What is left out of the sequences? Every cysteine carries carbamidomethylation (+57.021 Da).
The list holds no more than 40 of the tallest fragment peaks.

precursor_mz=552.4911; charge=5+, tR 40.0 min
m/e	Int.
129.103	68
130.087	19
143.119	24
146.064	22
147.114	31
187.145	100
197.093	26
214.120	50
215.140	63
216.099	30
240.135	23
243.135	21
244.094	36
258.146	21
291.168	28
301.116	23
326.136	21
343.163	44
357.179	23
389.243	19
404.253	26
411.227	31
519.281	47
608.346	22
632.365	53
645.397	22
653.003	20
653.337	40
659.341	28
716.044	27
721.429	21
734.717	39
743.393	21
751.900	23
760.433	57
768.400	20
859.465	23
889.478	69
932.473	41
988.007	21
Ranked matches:
1) VNELTGGLEETLKEKDQNDQKLEK, probable, 90%
Modified residues: none
Precursor error: +5.8 ppm
Share of listed intensity explained: 37%
Protein match: GRIP and coiled-coil domain-containing protein 2 (GCC2, Q8IWJ2)
Location: 645-668
Species: Homo sapiens
Measured neutral mass: 2757.419 Da
Stretches of unproven order: V1-N2, G6-L8, E9-L12, K13-D19, Q20-K21, L22-E23
Matched peaks: 129.103 y_1-H2O, 130.087 y_1-NH3, 147.114 y_1, 197.093 b_2-NH3, 214.120 b_2, 216.099 int. TGG, 258.146 y_2-H2O, 326.136 b_3-NH3, 343.163 b_3, 357.179 int. NEL, 389.243 y_3, 645.397 y_5, 734.717 y_19 3+, 743.393 y_6-NH3, 751.900 y_12 2+, 768.400 y_20 3+, 988.007 y_16 2+

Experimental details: The biological source of the sample is Homo sapiens. Protease used: trypsin. Dissociation method: HCD.